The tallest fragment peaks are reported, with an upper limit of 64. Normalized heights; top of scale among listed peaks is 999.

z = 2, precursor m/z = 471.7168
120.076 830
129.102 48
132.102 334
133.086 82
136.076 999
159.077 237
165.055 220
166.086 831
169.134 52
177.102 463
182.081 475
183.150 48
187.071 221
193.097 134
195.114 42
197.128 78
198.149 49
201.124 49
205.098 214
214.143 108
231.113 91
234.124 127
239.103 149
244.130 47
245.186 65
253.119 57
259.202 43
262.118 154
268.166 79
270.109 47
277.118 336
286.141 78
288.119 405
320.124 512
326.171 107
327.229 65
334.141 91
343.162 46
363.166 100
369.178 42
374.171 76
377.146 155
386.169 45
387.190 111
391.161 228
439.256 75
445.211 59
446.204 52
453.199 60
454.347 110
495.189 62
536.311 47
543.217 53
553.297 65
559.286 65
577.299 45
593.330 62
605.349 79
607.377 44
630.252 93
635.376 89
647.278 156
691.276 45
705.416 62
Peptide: GFDAVTGEF (confident)
Modifications: none
Chemical formula: C43H59N9O15
Monoisotopic mass: 941.4131 Da
Matched intensity: 34%
Backbone bonds with an ion: 5 of 8
Precursor neutral mass: 941.419 Da
Matched peaks:
166.086 → y1
320.124 → b3
177.102 → a2
288.119 → TGE internal
277.118 → y2-18
391.161 → b4
205.098 → b2
387.190 → DAVT internal
363.166 → a4
334.141 → y3-18
286.141 → DAV internal
453.199 → y4
270.109 → TGE-18 internal

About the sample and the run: Sample origin: Homo sapiens. Experimental condition: strain: C1R.B*35:01; material: B-lymphoblastoid cells; genotype: transfected with HLA-B*35:01; treatment: uninfected; extract: HLA class I peptides immunopurified with W6/32 antibody; fraction: pool 2. The spectra come from peptides that were not subjected to protease digestion. For these measurements the instrument was Q Exactive.